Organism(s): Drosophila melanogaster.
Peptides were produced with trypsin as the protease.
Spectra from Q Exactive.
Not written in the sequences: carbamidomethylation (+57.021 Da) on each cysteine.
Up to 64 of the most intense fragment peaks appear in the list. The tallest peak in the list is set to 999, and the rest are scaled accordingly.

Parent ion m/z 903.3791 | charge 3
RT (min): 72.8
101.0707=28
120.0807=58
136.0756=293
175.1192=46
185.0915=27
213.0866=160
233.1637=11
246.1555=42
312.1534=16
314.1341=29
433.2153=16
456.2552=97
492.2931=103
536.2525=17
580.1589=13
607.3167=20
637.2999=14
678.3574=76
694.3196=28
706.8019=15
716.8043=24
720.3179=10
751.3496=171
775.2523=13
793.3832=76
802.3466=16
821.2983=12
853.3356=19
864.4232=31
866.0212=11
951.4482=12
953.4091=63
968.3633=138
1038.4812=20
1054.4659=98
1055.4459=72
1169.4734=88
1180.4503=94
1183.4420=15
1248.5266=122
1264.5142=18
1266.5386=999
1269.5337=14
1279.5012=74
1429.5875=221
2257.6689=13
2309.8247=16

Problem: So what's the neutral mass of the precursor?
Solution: By the relation M = (m/z − 1.00728) × 3, M is 2707.115 Da.

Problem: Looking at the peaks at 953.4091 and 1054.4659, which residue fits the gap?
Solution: The difference is 101.0568, which corresponds to threonine (T), residue mass 101.0477.

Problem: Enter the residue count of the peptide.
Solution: Its length is 23 residues.

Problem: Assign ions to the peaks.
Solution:
ion	m/z
y1 +R	175.12
y2 +A	246.16
y4 +FV	492.29
y5 +D	607.32
y6 +A	678.36
y7 +D	793.38
y8 +C	953.41
y9 +T	1054.47
y10 +D	1169.47
y11 +P	1266.54
y12 +Y	1429.59
b4	536.25
b7 +SDD	853.34
b8 +D	968.36
b10 +PD	1180.45
b11 +V	1279.50
y11-H2O	1248.53
y12-NH3++	706.80
a2	233.16
int DP-CO	185.09
int DP	213.09
int PDV	312.15
int PDT	314.13
Imm-Q	101.07
Imm-F	120.08
Imm-Y	136.08

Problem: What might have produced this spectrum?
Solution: FLQM(ox)SDDDPDVYPDTCDADFVAR (very high)

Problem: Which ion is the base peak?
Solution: The peak at m/z 1266.5386 is the ion y11, which here means the last 11 residues (PDTCDADFVAR), charge 1+.

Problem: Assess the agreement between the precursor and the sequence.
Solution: m/z (calc) = 903.3757; error = +3.7 ppm.

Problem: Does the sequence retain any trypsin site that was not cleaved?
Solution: None were missed.

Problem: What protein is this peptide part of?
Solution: 2-oxoglutarate dehydrogenase, mitochondrial (Ogdh2, Q95T35), residues 814 to 836; it is shared, with other genes numbering 1.